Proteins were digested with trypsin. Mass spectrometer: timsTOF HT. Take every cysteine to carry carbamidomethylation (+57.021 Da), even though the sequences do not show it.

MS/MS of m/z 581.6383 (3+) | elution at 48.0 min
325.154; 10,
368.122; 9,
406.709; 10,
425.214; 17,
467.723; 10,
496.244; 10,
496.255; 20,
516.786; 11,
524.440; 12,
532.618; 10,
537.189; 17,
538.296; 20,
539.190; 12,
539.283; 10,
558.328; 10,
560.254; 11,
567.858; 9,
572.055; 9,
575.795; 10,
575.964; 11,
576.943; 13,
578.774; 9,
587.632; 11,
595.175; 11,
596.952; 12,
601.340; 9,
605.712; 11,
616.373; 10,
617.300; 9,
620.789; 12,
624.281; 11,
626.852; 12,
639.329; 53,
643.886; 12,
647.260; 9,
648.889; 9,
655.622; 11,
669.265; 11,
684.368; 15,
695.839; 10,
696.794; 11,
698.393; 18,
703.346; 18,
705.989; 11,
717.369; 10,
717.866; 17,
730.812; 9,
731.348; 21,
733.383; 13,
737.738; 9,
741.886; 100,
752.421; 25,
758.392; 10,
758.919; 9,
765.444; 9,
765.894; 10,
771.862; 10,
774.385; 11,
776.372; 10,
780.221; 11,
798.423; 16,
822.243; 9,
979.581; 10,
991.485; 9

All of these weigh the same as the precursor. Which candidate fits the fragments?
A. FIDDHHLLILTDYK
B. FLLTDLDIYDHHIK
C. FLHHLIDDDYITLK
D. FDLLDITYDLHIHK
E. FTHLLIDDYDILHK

Final answer: A, FIDDHHLLILTDYK.

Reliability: 99%
Assigned peaks: y12²⁺ = 741.886, y5 = 639.329, y6 = 752.421, b8²⁺ = 496.255, b12²⁺ iso1 = 717.866, y13²⁺ = 798.423, y11²⁺ = 684.368, y12-NH3²⁺ = 733.383, y10²⁺ = 626.852, prec-NH3³⁺ = 575.964, b12²⁺ = 717.369, y13³⁺ = 532.618, y9²⁺ = 558.328, b8 = 991.485, int(DDH) = 368.122